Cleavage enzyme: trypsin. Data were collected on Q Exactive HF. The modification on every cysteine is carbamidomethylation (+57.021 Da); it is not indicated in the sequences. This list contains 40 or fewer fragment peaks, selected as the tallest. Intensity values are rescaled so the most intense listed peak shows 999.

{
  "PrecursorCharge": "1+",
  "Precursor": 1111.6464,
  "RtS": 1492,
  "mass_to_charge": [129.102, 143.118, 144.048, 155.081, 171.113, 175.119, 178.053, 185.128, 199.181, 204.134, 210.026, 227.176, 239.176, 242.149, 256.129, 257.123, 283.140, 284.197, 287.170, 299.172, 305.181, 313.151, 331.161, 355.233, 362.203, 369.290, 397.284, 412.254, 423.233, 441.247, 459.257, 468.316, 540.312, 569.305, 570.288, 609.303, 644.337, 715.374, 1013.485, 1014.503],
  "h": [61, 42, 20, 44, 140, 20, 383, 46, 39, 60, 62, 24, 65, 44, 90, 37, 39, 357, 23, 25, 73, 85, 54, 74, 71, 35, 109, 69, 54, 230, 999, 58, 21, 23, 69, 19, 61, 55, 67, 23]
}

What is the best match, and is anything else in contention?
AVLIAGQPGTGK
Assignment confidence: 99%
Next best: none

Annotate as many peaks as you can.
y5 = 459.257, b3 = 284.197, b2 = 171.113, b4 = 397.284, internal PGT = 256.129, internal PGTG = 313.151, internal LIAG = 355.233, y3 = 305.181, y4 = 362.203, y6-17 = 570.288, y1-18 = 129.102, y7 = 644.337, y2 = 204.134, b5 = 468.316, y8 = 715.374, internal IA = 185.128, internal IAG = 242.149, internal PG = 155.081, a2 = 143.118, internal LI-28 = 199.181, internal GQP = 283.140, internal AGQ = 257.123, internal LI = 227.176, y6-18 = 569.305, y3-18 = 287.170

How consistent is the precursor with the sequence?
The m/z calculates to 1111.6470, so the error is -0.5 ppm.